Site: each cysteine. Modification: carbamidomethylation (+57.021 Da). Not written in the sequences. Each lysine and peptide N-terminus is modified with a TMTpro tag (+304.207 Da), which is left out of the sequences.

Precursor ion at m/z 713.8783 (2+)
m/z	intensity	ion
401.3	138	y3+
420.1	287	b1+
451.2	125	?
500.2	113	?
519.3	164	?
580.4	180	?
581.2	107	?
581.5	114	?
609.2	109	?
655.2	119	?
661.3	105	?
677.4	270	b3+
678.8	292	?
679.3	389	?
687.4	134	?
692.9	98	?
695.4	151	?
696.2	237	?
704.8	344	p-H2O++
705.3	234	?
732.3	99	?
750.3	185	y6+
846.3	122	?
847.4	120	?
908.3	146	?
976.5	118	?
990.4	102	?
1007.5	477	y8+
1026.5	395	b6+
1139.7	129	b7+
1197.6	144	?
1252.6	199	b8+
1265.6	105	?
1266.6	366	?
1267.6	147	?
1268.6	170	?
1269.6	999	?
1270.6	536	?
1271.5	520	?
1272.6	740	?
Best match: DQEYGELLR - 99%
Formula: C56[13C]7H100N14[15N]2O21
Calculated monoisotopic mass: 1425.7424 Da
Mass error: -0.3 ppm
Bond coverage: 5 of 8
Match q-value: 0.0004
Source protein: Uncharacterized protein (KY5_1144c, A0A291Q3H6)
Neutral mass: 1425.742 Da

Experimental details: The specimen is from Streptomyces formicae. Recorded for this sample: material: whole-cell biomass; medium: SFM agar; time: 5 days growth. The proteins underwent trypsin digestion. Acquisition: CID on Orbitrap Eclipse. Fragment masses are of low resolution, good to about 0.5 m/z.